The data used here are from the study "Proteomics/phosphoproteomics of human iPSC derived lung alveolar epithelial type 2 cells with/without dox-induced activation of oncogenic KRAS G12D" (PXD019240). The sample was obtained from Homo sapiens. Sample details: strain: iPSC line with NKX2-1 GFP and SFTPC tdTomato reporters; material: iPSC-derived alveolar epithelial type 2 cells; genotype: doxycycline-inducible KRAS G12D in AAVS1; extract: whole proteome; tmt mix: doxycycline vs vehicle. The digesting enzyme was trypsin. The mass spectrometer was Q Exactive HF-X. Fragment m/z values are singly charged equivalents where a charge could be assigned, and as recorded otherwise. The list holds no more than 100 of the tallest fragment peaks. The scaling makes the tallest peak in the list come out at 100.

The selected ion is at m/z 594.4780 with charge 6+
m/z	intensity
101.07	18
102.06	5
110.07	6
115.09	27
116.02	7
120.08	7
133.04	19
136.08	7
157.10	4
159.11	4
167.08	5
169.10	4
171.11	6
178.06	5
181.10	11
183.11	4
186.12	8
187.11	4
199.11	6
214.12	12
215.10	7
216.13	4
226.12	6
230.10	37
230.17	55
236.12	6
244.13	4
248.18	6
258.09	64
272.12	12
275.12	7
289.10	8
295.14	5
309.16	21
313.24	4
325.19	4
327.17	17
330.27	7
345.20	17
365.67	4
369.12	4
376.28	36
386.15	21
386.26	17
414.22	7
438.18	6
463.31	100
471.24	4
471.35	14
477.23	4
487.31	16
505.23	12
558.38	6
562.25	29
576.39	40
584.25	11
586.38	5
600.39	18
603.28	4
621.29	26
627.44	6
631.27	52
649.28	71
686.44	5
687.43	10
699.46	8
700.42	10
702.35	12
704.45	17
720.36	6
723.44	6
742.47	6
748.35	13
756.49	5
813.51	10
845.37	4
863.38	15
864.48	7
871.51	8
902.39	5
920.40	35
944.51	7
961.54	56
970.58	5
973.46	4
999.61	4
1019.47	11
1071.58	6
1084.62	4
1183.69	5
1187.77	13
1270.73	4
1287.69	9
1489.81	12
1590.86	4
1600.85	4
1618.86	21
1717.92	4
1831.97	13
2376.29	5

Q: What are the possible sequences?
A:
  [TMT6plex]-DC[Carbamidomethyl]GSVDGVIK[TMT6plex]EVNVSPC[Carbamidomethyl]PTQPC[Carbamidomethyl]QLSK[TMT6plex], 99%

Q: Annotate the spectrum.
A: 101.07 [imm Q]; 102.06 [imm E]; 133.04 [imm C(cam)]; 157.10 [internal GV]; 159.11 [internal SV-CO]; 169.10 [internal SV-H2O]; 171.11 [internal PT-CO]; 181.10 [internal PT-H2O]; 186.12 [internal VN-CO]; 187.11 [internal SV]; 199.11 [internal PT]; 214.12 [internal VN]; 215.10 [internal VD]; 226.12 [internal QP]; 230.10 [internal PC[Carbamidomethyl]-CO]; 230.17 [cleaved tag]; 244.13 [internal GSV]; 258.09 [internal PC[Carbamidomethyl]]; 272.12 [internal VDG]; 289.10 [internal C[Carbamidomethyl]Q]; 309.16 [internal PTQ-H2O]; 327.17 [internal PTQ]; 345.20 [b(1)]; 376.28 [y(1)]; 386.15 [internal QPC[Carbamidomethyl]]; 463.31 [y(2)]; 471.35 [internal IK[TMT6plex]]; 477.23 [a(2)]; 487.31 [internal K[TMT6plex]E]; 505.23 [b(2)]; 558.38 [y(3)-H2O]; 562.25 [b(3)]; 576.39 [y(3)]; 584.25 [internal PC[Carbamidomethyl]PTQ]; 586.38 [internal K[TMT6plex]EV]; 600.39 [internal IK[TMT6plex]E]; 621.29 [a(4)]; 627.44 [internal GVIK[TMT6plex]]; 631.27 [b(4)-H2O]; 649.28 [b(4)]; 686.44 [y(4)-H2O]; 687.43 [y(4)-NH3]; 699.46 [internal VIK[TMT6plex]E]; 700.42 [internal K[TMT6plex]EVN]; 704.45 [y(4)]; 720.36 [a(5)]; 748.35 [b(5)]; 845.37 [b(6)-H2O]; 863.38 [b(6)]; 864.48 [y(5)]; 902.39 [b(7)-H2O]; 920.40 [b(7)]; 944.51 [y(6)-NH3]; 961.54 [y(6)]; 1019.47 [b(8)]; 1071.58 [y(7)-H2O]; 1287.69 [y(9)]; 1489.81 [b(10)]; 1590.86 [a(11)]; 1600.85 [b(11)-H2O]; 1618.86 [b(11)]; 1717.92 [b(12)]; 1831.97 [b(13)]

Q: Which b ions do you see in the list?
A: b1, b2, b3, b4, b5, b6, b7, b8, b10, b11, b12 and b13.